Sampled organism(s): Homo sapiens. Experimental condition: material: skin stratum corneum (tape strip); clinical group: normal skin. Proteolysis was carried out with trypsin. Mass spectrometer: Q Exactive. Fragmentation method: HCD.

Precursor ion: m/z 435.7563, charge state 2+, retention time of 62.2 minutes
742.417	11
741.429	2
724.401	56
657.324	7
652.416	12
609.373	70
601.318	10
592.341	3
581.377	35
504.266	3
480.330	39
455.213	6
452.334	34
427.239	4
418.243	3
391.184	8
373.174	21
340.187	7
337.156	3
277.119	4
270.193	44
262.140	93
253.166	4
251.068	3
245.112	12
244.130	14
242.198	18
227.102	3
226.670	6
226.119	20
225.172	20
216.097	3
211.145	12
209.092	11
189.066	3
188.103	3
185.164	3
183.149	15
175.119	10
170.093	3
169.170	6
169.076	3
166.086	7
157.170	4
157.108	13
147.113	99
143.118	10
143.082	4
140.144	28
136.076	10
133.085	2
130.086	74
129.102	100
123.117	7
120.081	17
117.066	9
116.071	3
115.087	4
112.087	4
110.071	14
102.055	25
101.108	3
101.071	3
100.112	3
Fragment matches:
| m/z | ion |
|---|---|
| 147.113 | y1 +K |
| 262.140 | y2 +D |
| 391.184 | y3 +E |
| 504.266 | y4 +I |
| 601.318 | y5 +P |
| 270.193 | b2 +RI |
| 480.330 | b4 +PI |
| 609.373 | b5 +E |
| 724.401 | b6 +D |
| 129.102 | y1-18 |
| 130.086 | y1-17 |
| 244.130 | y2-18 |
| 245.112 | y2-17 |
| 373.174 | y3-18 |
| 253.166 | b2-17 |
| 592.341 | b5-17 |
| 242.198 | a2 |
| 452.334 | a4 |
| 581.377 | a5 |
| 427.239 | p-17^2 |
| 183.149 | IP-28 internal |
| 211.145 | IP internal |
| 340.187 | PIE internal |
| 455.213 | PIED internal |
| 101.108 | imm K |
| 102.055 | imm E |
| 112.087 | imm R-17 |
Call: RIPIEDK
Certainty: high
Mods: none; Elemental formula: C38H67N11O12; Error: +1.1 ppm; Protein match: Desmocollin-3 (DSC3, Q14574); Protein's organism: Homo sapiens; Measured neutral mass: 869.498 Da